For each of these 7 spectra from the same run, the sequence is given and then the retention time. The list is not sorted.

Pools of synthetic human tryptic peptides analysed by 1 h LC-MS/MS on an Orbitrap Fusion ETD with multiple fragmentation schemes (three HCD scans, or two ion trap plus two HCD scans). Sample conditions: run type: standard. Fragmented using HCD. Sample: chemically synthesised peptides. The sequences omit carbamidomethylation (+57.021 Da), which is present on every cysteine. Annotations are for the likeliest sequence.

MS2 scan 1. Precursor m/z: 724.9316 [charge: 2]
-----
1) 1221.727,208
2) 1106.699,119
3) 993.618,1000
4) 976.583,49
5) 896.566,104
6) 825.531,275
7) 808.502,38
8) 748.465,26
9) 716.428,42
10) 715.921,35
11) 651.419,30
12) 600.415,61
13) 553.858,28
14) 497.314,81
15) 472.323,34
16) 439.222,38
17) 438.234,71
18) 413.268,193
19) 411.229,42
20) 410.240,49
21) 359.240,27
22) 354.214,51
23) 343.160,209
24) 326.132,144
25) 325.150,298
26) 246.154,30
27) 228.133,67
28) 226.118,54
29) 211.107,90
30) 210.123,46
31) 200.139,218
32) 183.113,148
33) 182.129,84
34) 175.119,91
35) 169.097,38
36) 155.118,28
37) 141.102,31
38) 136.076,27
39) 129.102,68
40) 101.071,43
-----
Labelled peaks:
175.119  y1
246.154  y2
359.240  y3
472.323  y4
600.415  y5
825.531  y7
413.268  y7(2+)
896.566  y8
993.618  y9
497.314  y9(2+)
1106.699  y10
553.858  y10(2+)
1221.727  y11
228.133  b2
343.160  b3
808.502  y7-NH3
976.583  y9-NH3
210.123  b2-H2O
211.107  b2-NH3
325.150  b3-H2O
326.132  b3-NH3
438.234  b4-H2O
439.222  b4-NH3
101.071  a1
200.139  a2
715.921  precursor-H2O(2+)
141.102  internal-PA-CO
169.097  internal-PA
226.118  internal-PQ
354.214  internal-PQK
651.419  internal-PQKLLA
716.428  precursor-H2O(2+) M+1
Leading candidate: QVDLPAPQKLLAR, probability 0.99
Recorded at 39.6 min

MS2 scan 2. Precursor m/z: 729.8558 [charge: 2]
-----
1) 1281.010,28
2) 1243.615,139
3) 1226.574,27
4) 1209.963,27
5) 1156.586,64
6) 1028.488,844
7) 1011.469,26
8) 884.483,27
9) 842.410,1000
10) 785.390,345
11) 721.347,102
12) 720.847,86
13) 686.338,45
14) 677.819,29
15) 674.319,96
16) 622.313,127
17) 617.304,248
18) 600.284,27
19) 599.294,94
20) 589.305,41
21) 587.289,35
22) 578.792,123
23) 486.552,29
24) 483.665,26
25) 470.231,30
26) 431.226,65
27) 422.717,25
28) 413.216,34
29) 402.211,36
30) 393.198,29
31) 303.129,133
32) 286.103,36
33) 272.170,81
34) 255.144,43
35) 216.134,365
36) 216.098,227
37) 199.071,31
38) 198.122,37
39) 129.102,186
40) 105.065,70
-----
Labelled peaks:
272.170  y2
587.289  y5
785.390  y7
393.198  y7(2+)
842.410  y8
1028.488  y9
1156.586  y10
578.792  y10(2+)
1243.615  y11
622.313  y11(2+)
686.338  y12(2+)
216.098  b2
303.129  b3
431.226  b4
617.304  b5
674.319  b6
255.144  y2-NH3
1011.469  y9-NH3
1226.574  y11-NH3
677.819  y12-NH3(2+)
199.071  b2-NH3
286.103  b3-NH3
413.216  b4-H2O
599.294  b5-H2O
600.284  b5-NH3
589.305  a5
720.847  precursor-H2O(2+)
721.347  precursor-NH3(2+)
198.122  internal-SK-H2O
216.134  internal-SK
402.211  internal-SKW
Leading candidate: SQSKWGPTSNNPR, probability 0.99
Recorded at 16.5 min

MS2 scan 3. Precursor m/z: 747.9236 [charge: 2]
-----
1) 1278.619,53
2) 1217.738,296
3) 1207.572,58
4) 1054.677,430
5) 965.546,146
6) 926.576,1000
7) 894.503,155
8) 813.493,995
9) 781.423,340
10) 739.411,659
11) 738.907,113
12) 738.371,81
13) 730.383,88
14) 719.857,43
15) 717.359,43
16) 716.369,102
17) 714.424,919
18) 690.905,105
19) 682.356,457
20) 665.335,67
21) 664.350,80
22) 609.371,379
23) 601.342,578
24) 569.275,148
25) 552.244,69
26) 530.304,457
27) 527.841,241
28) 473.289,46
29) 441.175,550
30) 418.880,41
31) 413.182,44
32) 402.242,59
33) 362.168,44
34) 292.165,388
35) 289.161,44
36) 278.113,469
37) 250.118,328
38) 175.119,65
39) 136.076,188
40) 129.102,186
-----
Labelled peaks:
175.119  y1
289.161  y2
402.242  y3
530.304  y5
601.342  y6
714.424  y7
813.493  y8
926.576  y9
1054.677  y10
527.841  y10(2+)
1217.738  y11
609.371  y11(2+)
690.905  y12(2+)
278.113  b2
441.175  b3
569.275  b4
682.356  b5
781.423  b6
894.503  b7
965.546  b8
552.244  b4-NH3
664.350  b5-H2O
665.335  b5-NH3
250.118  a2
413.182  a3
739.411  precursor-NH3(2+)
292.165  internal-YK
136.076  Y immonium
Leading candidate: NYYKLVIAGALNR, probability 0.99
Recorded at 39.8 min

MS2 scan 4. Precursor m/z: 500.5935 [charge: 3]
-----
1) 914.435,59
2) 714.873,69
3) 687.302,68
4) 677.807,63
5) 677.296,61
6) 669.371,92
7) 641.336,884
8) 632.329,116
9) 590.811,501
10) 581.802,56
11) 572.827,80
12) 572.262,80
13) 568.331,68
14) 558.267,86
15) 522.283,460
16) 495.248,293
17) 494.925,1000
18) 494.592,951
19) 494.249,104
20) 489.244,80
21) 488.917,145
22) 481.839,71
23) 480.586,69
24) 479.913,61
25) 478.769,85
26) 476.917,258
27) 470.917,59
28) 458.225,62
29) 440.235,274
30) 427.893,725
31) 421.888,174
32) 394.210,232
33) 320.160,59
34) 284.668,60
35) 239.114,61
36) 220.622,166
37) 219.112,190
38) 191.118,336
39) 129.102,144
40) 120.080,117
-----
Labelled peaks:
440.235  y3
220.622  y3(2+)
568.331  y4
284.668  y4(2+)
669.371  y5
478.769  y8(2+)
522.283  y9(2+)
590.811  y10(2+)
394.210  y10(3+)
641.336  y11(2+)
427.893  y11(3+)
714.873  y12(2+)
476.917  y12(3+)
219.112  b2
320.160  b3
581.802  y10-H2O(2+)
632.329  y11-H2O(2+)
914.435  b9-H2O
191.118  a2
494.592  precursor-H2O(3+)
494.925  precursor-NH3(3+)
239.114  internal-TH
120.080  F immonium
Leading candidate: AFTHSSSLTKHQR, probability 0.99
Recorded at 11.4 min

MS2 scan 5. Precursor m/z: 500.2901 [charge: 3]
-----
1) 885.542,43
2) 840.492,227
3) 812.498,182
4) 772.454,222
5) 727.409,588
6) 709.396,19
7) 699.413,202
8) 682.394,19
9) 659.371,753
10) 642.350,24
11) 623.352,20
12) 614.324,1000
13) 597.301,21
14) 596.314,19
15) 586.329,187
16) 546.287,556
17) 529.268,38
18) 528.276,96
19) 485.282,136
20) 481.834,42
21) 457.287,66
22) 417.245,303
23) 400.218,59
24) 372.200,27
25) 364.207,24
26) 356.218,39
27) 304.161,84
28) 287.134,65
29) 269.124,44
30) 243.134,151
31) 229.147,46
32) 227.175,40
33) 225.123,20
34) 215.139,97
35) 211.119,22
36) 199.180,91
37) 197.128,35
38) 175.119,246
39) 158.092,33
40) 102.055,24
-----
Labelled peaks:
175.119  y1
304.161  y2
417.245  y3
546.287  y4
659.371  y5
772.454  y6
885.542  y7
158.092  b3(2+)
372.200  b4
485.282  b5
614.324  b6
727.409  b7
364.207  b7(2+)
840.492  b8
287.134  y2-NH3
400.218  y3-NH3
528.276  y4-H2O
642.350  y5-NH3
211.119  b2-NH3
596.314  b6-H2O
597.301  b6-NH3
709.396  b7-H2O
457.287  a5
586.329  a6
699.413  a7
812.498  a8
199.180  internal-LL-CO
215.139  internal-LE-CO
225.123  internal-LE-H2O
227.175  internal-LL
243.134  internal-LE
356.218  internal-LEL
102.055  E immonium
Leading candidate: ARSGLELLLELER, probability 0.99
Recorded at 51.0 min

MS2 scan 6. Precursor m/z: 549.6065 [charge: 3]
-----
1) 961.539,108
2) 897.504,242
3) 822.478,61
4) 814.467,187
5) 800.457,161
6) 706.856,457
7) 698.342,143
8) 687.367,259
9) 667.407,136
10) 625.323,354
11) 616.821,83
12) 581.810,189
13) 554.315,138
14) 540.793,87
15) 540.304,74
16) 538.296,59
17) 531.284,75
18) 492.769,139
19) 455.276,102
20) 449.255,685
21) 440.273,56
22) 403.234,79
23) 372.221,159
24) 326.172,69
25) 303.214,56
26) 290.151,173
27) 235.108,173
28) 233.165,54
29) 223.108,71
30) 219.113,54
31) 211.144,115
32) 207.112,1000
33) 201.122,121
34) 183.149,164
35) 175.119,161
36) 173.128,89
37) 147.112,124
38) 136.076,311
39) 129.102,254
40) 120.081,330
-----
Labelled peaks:
175.119  y1
303.214  y2
440.273  y3
554.315  y4
667.407  y5
814.467  y6
961.539  y7
538.296  y8(2+)
581.810  y9(2+)
625.323  y10(2+)
706.856  y11(2+)
235.108  b2
616.821  y10-NH3(2+)
698.342  y11-NH3(2+)
207.112  a2
120.081  F immonium
136.076  Y immonium
Leading candidate: SFYSSNFFLNHKR, probability 0.99
Recorded at 35.3 min

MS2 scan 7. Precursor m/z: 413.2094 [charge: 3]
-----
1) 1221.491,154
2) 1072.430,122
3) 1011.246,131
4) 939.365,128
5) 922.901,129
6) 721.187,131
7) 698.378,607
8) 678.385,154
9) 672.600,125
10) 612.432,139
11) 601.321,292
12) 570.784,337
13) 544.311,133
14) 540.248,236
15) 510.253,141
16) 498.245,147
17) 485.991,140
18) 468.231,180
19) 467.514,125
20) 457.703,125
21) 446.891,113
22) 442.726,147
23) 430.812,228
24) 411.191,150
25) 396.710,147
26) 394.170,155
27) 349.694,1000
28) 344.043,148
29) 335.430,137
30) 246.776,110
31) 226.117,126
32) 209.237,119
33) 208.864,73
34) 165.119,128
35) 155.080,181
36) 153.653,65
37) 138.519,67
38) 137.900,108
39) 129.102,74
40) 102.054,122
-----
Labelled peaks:
544.311  y5
601.321  y6
698.378  y7
349.694  y7(2+)
442.726  y9(2+)
570.784  y12(2+)
155.080  b2
226.117  b3
411.191  b5
540.248  b6
129.102  y1-H2O
498.245  y10-NH3(2+)
394.170  b5-NH3
102.054  E immonium
Leading candidate: PGAQGEPGPKGDK, probability 0.99
Recorded at 10.1 min